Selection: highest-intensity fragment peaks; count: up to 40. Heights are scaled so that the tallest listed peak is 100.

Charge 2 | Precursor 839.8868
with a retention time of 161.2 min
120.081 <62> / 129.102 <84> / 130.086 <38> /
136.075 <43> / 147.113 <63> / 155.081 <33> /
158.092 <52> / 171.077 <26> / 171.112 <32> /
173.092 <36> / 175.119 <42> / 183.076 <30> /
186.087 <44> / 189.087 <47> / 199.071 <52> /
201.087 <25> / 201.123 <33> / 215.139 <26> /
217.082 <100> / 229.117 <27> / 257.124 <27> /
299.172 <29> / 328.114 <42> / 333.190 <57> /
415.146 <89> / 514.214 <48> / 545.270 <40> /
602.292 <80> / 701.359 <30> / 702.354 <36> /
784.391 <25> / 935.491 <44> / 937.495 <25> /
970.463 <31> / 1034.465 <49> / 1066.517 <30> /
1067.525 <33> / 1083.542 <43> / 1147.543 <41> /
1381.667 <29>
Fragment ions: y1 +K = 147.113 | y2 +W = 333.190 | y4 +PD = 545.270 | y5 +G = 602.292 | y6 +V = 701.359 | y9 +ADM(+15.99) = 1034.465 | y10 +I = 1147.543 | b2 +DT = 217.082 | y1-H2O = 129.102 | y1-NH3 = 130.086 | y9-CH4SO = 970.463 | y10-CH4SO = 1083.542 | b2-H2O = 199.071 | b3-H2O = 328.114 | b4-H2O = 415.146 | b5-H2O = 514.214 | a2 = 189.087 | internal GP = 155.081
Rank 1: DTESVIADM(+15.99)VGPDWK - 99%
Modifications: oxidation on M9 | Monoisotopic mass: 1677.7556 Da | Bond coverage: 8 of 14 | From protein: Dynamin-like GTPase OPA1, mitochondrial (opa1, Q5U3A7) | Position in protein: 764-778 | Observed mass: 1677.759 Da | Residues the ladder does not order: D1-T2, E3-V5, A7-M9, P12-D13

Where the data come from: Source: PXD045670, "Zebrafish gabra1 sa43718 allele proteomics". This sample is of Danio rerio origin. Sample details: material: whole brain homogenate. Enzymatic digestion was performed using trypsin. Data acquired on Q Exactive.